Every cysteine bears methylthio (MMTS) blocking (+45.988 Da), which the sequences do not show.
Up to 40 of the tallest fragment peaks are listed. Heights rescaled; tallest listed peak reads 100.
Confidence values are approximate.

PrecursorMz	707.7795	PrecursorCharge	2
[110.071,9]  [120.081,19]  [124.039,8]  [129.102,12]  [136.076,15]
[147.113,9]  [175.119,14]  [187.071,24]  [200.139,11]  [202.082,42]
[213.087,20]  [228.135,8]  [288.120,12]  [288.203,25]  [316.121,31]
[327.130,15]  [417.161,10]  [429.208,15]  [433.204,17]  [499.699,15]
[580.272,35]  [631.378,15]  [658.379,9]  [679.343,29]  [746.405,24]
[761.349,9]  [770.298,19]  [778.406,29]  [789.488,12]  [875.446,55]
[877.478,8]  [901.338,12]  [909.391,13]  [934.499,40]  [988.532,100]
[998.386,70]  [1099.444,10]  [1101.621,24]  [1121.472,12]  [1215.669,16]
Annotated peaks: 175.12 [y1 +R], 288.20 [y2 +L], 770.30 [y6], 901.34 [y7 +M], 998.39 [y8 +P], 499.70 [y8^2], 1099.44 [y9 +T], 187.07 [b2 +(ac)-SG], 417.16 [b4 +ET], 288.12 [a3]
Peptide: (ac)-SGETPMCSMDLR [99%]
PTMs: acetylation on the N-terminus
Elemental formula: C54H91N15O21S4
Theoretical neutral mass: 1413.5397 Da
Matched intensity: 24%
Bonds covered: 7 of 11
From protein: Aquaporin-8 (Aqp8, A6I904)
Measured neutral mass: 1413.544 Da

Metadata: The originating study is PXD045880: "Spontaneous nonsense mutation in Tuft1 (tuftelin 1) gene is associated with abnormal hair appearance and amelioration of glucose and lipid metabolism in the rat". Derived from Rattus norvegicus. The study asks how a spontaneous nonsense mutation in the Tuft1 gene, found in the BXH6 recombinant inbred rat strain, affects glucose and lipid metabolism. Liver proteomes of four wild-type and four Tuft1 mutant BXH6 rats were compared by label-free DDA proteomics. Sample conditions: strain: BXH6 recombinant inbred; material: liver; genotype: Tuft1 nonsense mutant. The proteins had been digested by trypsin. MS2 spectra: HCD, acquired on Orbitrap Exploris 480.